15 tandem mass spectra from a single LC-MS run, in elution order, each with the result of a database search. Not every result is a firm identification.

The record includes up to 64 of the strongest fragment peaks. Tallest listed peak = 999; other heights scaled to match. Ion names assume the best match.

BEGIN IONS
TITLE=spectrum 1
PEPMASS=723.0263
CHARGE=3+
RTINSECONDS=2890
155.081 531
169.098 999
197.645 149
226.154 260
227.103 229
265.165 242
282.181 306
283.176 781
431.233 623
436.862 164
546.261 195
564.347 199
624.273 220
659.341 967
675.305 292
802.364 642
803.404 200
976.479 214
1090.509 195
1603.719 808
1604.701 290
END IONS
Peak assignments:
y(4)	431.23
y(5)	546.26
y(6)	675.31
y(7)	803.40
y(10)	1090.51
y(15)	1603.72
y(15)²⁺	802.36
b(2)	155.08
b(3)	283.18
b(6)	564.35
b(3)-H2O	265.17
internal PA	169.10
internal PK	226.15
internal PE	227.10
internal PAL	282.18
ID: GPKPALPEGTEDTAKEDAANR 0.90
Modified residues: none | Chemical formula: C90H147N27O35 | Measured neutral mass: 2166.057 Da

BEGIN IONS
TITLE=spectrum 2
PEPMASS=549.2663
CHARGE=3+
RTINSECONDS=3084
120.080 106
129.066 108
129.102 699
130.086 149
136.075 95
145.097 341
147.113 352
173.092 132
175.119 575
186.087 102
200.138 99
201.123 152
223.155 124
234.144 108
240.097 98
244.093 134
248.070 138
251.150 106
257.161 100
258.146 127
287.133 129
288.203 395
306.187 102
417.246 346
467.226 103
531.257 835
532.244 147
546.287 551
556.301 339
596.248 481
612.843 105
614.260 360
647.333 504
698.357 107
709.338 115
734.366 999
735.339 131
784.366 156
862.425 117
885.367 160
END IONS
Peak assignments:
y(1)	175.12
y(2)	288.20
y(3)	417.25
y(4)	546.29
y(5)	647.33
y(6)	734.37
y(7)	862.43
y(12)²⁺	709.34
b(4)	467.23
b(5)	614.26
b(7)	784.37
b(5)-H2O	596.25
a(2)	201.12
internal GQ	186.09
ID: EVHTM[+15.9949]LGQSTEEIR 0.98
Modified residues: oxidation on M5 | Chemical formula: C67H112N20O26S | Measured neutral mass: 1644.777 Da

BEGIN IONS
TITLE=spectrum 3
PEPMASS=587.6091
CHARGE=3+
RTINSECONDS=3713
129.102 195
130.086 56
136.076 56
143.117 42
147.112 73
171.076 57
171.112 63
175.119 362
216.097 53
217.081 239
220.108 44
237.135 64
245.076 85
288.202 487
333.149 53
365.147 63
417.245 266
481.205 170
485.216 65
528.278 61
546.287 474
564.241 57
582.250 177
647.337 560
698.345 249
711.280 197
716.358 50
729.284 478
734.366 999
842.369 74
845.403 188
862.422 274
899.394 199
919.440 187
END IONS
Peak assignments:
y(1)	175.12
y(2)	288.20
y(3)	417.25
y(4)	546.29
y(5)	647.34
y(6)	734.37
y(7)	862.42
y(8)	919.44
b(2)	245.08
b(4)	481.21
b(5)	582.25
b(6)	729.28
b(6)²⁺	365.15
b(7)	842.37
b(8)	899.39
y(4)-H2O	528.28
y(6)-H2O	716.36
y(7)-NH3	845.40
b(5)-H2O	564.24
b(6)-H2O	711.28
a(2)	217.08
internal LG-CO	143.12
internal LG	171.11
internal QS	216.10
internal VH	237.14
internal VHTM[+15.9949]	485.22
ID: N[+0.9840]EVHTM[+15.9949]LGQSTEEIR 0.99
Modified residues: deamidation on N1 and oxidation on M6 | Chemical formula: C71H117N21O29S | Measured neutral mass: 1759.805 Da

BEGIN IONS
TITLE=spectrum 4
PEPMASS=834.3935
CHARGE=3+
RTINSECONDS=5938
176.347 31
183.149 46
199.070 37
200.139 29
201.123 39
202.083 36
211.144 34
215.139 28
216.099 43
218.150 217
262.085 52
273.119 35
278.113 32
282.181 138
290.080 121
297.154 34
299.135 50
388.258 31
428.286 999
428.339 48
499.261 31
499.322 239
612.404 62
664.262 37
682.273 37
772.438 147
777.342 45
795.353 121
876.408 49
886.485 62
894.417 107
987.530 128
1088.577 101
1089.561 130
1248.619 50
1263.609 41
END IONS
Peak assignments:
y(2)	218.15
y(4)	428.29
y(5)	499.32
y(6)	612.40
y(7)	772.44
y(8)	886.49
y(9)	987.53
y(10)	1088.58
y(11)	1248.62
b(2)	278.11
b(6)	682.27
b(7)	795.35
b(8)	894.42
y(2)-H2O	200.14
y(2)-NH3	201.12
b(6)-H2O	664.26
b(7)-H2O	777.34
b(8)-H2O	876.41
internal PI-CO	183.15
internal NS	202.08
internal PI	211.14
internal TI	215.14
internal TN	216.10
internal C[+57.0215]T	262.09
internal SNA	273.12
internal LAP	282.18
ID: YNSSQ[+0.9840]TIVSNASC[+57.0215]TTNC[+57.0215]LAPIAK 0.75; YN[+0.9840]SSQTIVSNASC[+57.0215]TTNC[+57.0215]LAPIAK 0.15
Localization is not certain.
Measured neutral mass: 2500.159 Da

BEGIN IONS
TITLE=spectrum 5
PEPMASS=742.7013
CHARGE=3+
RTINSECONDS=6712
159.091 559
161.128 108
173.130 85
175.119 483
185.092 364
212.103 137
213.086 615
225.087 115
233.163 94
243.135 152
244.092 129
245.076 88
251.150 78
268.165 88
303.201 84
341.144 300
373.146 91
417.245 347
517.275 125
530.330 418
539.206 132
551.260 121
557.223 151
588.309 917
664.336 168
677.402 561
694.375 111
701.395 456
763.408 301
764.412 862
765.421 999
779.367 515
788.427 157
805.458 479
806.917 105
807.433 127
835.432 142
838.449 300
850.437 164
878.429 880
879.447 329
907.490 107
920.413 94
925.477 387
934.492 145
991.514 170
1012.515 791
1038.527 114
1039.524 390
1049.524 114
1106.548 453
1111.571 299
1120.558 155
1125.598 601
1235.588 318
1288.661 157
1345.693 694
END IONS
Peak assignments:
y(1)	175.12
y(4)	517.28
y(5)	588.31
y(6)	701.40
y(7)	838.45
y(8)	925.48
y(9)	1012.52
y(10)	1125.60
y(11)	1288.66
y(12)	1345.69
y(15)²⁺	806.92
y(16)²⁺	835.43
b(2)	213.09
b(3)	341.14
b(5)	557.22
y(12)-H2O²⁺	664.34
b(5)-H2O	539.21
b(10)-H2O	920.41
a(2)	185.09
internal GPG	212.10
internal DQ	244.09
internal HI	251.15
internal PGL	268.17
ID: PDQTDGPGLGYLSSHIANVER 0.99
Modified residues: none | Chemical formula: C95H148N28O34 | Measured neutral mass: 2225.082 Da

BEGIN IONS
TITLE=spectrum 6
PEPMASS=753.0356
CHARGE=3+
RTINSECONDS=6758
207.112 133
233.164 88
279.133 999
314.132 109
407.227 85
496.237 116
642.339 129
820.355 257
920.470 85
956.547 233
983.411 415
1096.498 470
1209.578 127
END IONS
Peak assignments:
y(2)	279.13
y(3)	407.23
y(8)	920.47
b(8)	820.36
b(9)	983.41
b(10)	1096.50
b(11)	1209.58
internal PDT	314.13
ID: KGGETSEMYLIQPDTSIKPY 0.90
Modified residues: none | Chemical formula: C100H157N23O34S | Measured neutral mass: 2256.085 Da

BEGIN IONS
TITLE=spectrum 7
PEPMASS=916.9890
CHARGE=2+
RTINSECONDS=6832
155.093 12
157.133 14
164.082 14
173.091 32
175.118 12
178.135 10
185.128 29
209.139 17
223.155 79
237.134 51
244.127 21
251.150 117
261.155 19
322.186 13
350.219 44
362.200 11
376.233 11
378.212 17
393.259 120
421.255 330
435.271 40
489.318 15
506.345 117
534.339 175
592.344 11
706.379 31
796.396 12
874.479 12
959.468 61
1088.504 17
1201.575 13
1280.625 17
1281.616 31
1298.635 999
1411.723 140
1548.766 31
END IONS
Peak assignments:
y(1)	175.12
y(7)	796.40
y(8)	959.47
y(9)	1088.50
y(10)	1201.58
y(11)	1298.64
y(12)	1411.72
y(13)	1548.77
b(2)	185.13
b(4)	421.26
b(5)	534.34
y(11)-H2O	1280.63
y(11)-NH3	1281.62
a(2)	157.13
a(4)	393.26
a(5)	506.35
internal VH-CO	209.14
internal HL-CO	223.16
internal VH	237.13
internal HL	251.15
internal LVH	350.22
ID: ALVHLPLEYNSAVYSR isolated at M+1 0.99
Modified residues: none | Chemical formula: C84H130N22O24 | Measured neutral mass: 1831.963 Da (M+1 peak)

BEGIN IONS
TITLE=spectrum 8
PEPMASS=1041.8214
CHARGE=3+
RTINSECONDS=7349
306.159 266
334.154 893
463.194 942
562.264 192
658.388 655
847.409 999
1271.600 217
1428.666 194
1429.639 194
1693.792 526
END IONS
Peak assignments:
y(5)	658.39
y(15)	1693.79
y(15)²⁺	847.41
b(2)	334.15
b(3)	463.19
b(4)	562.26
y(23)-H2O²⁺	1271.60
a(2)	306.16
ID: FWEVISDEHGIDPSGTYRGDSDLQLER isolated at M+2 0.60
Measured neutral mass: 3122.442 Da (M+2 peak)

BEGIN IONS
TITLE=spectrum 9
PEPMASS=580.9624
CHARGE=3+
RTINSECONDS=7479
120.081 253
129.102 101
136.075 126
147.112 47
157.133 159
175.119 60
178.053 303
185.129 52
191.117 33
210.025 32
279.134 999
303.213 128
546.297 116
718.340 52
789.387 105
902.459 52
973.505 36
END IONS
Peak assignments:
y(1)	175.12
y(2)	303.21
y(4)	546.30
y(6)	718.34
y(7)	789.39
y(8)	902.46
y(9)	973.51
b(2)	185.13
a(2)	157.13
F immonium	120.08
Y immonium	136.08
ID: ALMAYAFALAGN[+0.9840]QDKR 0.95
Modified residues: deamidation on N12 | Chemical formula: C77H121N21O23S | Measured neutral mass: 1739.865 Da

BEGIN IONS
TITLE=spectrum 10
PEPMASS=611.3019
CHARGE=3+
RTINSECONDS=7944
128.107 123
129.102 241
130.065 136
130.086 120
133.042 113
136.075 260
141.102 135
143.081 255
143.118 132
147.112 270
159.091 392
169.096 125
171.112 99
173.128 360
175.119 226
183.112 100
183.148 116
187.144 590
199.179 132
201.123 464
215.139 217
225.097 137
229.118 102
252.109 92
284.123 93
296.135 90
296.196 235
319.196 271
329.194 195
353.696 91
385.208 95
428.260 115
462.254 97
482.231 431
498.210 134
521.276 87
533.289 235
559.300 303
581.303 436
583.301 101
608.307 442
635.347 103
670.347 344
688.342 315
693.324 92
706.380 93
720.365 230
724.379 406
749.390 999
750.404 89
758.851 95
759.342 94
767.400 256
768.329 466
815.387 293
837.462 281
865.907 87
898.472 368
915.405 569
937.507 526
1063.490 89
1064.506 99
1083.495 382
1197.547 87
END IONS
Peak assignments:
y(1)	147.11
y(3)	319.20
y(5)	521.28
y(6)	608.31
y(7)	768.33
y(8)	915.41
y(10)	1083.50
y(11)	1197.55
b(1)	143.08
b(3)	385.21
b(5)	635.35
b(6)	749.39
y(1)-H2O	129.10
y(1)-NH3	130.09
y(2)-NH3	201.12
C(cam) immonium	133.04
ID: [+43.0058]-VELLHNPAFC[+57.0215]SMATAK 0.85
Modified residues: carbamylation on the N-terminus and carbamidomethylation on C10 | Chemical formula: C79H126N22O24S2 | Measured neutral mass: 1830.884 Da

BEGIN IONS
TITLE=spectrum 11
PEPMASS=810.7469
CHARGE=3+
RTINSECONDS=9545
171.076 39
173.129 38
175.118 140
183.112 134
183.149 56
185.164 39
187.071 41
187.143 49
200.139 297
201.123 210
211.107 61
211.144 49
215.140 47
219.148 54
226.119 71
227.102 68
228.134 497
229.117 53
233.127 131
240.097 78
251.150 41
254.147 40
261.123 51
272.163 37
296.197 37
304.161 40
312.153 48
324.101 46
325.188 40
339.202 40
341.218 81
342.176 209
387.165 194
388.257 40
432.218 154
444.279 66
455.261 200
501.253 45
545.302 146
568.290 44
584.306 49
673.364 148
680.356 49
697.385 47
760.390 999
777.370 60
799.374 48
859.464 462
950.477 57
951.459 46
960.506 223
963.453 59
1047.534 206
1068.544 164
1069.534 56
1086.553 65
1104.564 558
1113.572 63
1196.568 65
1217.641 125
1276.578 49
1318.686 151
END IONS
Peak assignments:
y(1)	175.12
y(2)	304.16
y(3)	432.22
y(4)	545.30
y(5)	673.36
y(6)	760.39
y(7)	859.46
y(8)	960.51
y(9)	1047.53
y(10)	1104.56
y(11)	1217.64
y(12)	1318.69
b(2)	228.13
b(3)	342.18
b(4)	455.26
b(6)	697.39
y(10)-H2O	1086.55
b(2)-NH3	211.11
b(6)-NH3	680.36
b(10)-NH3	1196.57
a(2)	200.14
internal TV-CO	173.13
internal TV-H2O	183.11
internal TL-CO	187.14
internal TV	201.12
internal TL	215.14
internal LNL	341.22
ID: NLNLLENWDTLGSTVSQLQER 0.99
Modified residues: none | Chemical formula: C104H168N30O37 | Measured neutral mass: 2429.219 Da

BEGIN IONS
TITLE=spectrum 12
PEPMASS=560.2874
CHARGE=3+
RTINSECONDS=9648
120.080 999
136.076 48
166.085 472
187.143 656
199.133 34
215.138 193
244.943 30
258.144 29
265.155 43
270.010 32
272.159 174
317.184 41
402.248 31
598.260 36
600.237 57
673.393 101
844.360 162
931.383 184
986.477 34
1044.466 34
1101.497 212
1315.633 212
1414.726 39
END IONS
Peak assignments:
y(1)	166.09
y(2)	265.16
b(2)	215.14
b(3)	272.16
b(12)	1315.63
a(2)	187.14
internal GIS	258.14
F immonium	120.08
ID: TLGISPFHEFADVVF 0.90
Modified residues: none | Chemical formula: C81H115N17O22 | Measured neutral mass: 1677.840 Da

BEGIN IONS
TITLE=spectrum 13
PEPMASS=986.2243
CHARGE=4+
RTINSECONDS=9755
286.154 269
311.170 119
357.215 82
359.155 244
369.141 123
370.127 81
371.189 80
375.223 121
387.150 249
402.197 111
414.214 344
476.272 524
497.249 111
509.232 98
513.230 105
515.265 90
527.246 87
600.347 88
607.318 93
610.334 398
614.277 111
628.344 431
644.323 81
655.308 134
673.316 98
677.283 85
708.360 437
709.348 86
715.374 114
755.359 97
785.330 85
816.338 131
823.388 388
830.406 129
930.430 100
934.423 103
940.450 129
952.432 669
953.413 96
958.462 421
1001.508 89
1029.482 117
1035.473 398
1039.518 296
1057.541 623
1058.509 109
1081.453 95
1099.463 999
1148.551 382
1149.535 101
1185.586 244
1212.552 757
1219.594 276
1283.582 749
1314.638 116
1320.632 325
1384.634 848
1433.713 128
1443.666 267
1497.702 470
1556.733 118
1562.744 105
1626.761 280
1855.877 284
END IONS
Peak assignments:
y(3)	375.22
y(4)	476.27
y(5)	607.32
y(6)	708.36
y(7)	823.39
y(8)	952.43
y(9)	1099.46
y(10)	1212.55
y(11)	1283.58
y(12)	1384.63
y(13)	1497.70
y(14)	1626.76
y(16)	1855.88
b(2)	286.15
b(3)	414.21
b(4)	515.27
b(5)	628.34
b(6)	715.37
b(7)	830.41
b(8)	958.46
b(9)	1057.54
b(10)	1185.59
b(11)	1314.64
b(12)	1443.67
b(13)	1556.73
y(3)-H2O	357.22
y(8)-H2O	934.42
y(9)-CH4SO	1035.47
y(9)-H2O	1081.45
y(10)-CH4SO	1148.55
y(11)-CH4SO	1219.59
y(12)-CH4SO	1320.63
y(13)-CH4SO	1433.71
b(4)-H2O	497.25
b(5)-H2O	610.33
b(8)-H2O	940.45
b(9)-H2O	1039.52
a(5)	600.35
internal TQE	359.16
internal QEE-H2O	369.14
internal ELQ	371.19
internal QEE	387.15
internal SSQV	402.20
ID: WVQTLSDQVQEELQSSQVTQELTALM[+15.9949]EDTMTEVK isolated at M+1 0.98
Modified residues: oxidation on M26 | Chemical formula: C166H270N42O64S2 | Measured neutral mass: 3940.868 Da (M+1 peak)

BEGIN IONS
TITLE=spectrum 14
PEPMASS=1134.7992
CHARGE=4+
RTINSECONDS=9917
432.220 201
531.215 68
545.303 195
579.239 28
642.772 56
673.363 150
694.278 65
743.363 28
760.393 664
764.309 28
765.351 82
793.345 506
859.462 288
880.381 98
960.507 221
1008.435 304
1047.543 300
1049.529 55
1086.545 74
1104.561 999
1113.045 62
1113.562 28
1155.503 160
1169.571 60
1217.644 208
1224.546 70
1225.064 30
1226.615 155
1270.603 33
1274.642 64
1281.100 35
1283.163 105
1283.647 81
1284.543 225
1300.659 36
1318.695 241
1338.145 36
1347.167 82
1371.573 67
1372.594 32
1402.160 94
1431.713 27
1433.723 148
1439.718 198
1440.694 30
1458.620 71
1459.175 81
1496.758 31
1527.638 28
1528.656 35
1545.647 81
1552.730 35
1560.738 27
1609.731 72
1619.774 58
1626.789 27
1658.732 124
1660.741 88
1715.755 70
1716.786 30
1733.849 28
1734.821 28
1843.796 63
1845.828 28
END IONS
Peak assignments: -
ID: not identified
Measured neutral mass: 4535.168 Da

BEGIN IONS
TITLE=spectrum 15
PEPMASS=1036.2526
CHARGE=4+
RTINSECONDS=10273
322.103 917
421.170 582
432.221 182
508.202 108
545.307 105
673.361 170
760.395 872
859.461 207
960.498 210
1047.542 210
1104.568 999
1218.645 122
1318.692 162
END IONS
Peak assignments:
y(3)	432.22
y(4)	545.31
y(5)	673.36
y(6)	760.40
y(7)	859.46
y(8)	960.50
y(9)	1047.54
y(10)	1104.57
y(12)	1318.69
b(2)	322.10
b(3)	421.17
b(4)	508.20
ID: [+43.0058]-DYVSQFESSSLGQQLNLNLLENWDTLGSTVSQLQER 0.40
Measured neutral mass: 4140.981 Da

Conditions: Protein cleavage by trypsin. The instrument was Q Exactive Plus.